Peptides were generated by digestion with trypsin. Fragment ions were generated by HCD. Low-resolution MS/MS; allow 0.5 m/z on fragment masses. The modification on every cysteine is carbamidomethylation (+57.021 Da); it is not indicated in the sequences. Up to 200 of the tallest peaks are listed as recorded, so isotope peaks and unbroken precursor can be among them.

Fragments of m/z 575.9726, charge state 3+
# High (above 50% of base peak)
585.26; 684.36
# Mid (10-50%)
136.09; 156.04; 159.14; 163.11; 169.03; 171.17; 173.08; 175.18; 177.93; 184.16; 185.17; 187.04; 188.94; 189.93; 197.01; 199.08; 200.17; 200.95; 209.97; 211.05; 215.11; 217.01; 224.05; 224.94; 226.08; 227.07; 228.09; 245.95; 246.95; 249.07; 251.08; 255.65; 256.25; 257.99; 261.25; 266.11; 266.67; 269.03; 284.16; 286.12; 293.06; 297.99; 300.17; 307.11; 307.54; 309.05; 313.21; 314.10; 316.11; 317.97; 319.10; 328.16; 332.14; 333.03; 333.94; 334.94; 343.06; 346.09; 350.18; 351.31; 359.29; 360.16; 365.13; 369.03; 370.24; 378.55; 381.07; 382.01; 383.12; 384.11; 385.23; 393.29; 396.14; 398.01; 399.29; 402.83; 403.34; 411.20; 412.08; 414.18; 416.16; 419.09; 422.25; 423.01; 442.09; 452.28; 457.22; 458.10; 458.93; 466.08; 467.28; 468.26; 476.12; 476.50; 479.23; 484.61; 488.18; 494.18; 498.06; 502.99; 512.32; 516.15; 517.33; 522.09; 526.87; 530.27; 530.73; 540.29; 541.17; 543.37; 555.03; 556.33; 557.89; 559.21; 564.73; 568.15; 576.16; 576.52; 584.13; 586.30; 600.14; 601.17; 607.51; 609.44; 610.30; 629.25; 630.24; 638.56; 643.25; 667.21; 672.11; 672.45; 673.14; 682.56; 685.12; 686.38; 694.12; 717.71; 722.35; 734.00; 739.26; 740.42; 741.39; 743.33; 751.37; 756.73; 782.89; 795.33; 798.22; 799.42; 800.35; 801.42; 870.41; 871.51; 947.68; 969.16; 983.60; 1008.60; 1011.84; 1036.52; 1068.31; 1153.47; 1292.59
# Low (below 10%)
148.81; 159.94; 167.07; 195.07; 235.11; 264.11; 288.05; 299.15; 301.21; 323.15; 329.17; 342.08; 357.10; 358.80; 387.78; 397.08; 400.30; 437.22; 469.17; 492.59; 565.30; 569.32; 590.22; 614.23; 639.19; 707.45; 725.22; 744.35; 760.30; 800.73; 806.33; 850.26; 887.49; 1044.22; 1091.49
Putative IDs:
1) SEEALAAALADVPELAR | 0.99
Modifications: none | Molecular formula: C74H124N20O27 | Calculated monoisotopic mass: 1724.8945 Da | Precursor mass error: +0.9 ppm | Cleavages seen: 11 of 16 | Order not fixed by the main ion series: S1-E2, A4-L5, L15-A16
Assigned peaks: {"175.18": "y1+", "359.29": "y3+", "488.18": "y4+", "585.26": "y5+", "684.36": "y6+", "799.42": "y7+", "870.41": "y8+", "983.60": "y9+", "217.01": "b2+", "346.09": "b3+", "530.27": "b5+", "743.33": "b8+", "199.08": "b2-H2O+", "586.30": "y5+ M+1", "744.35": "b8+ M+1", "800.35": "y7+ M+1", "871.51": "y8+ M+1"}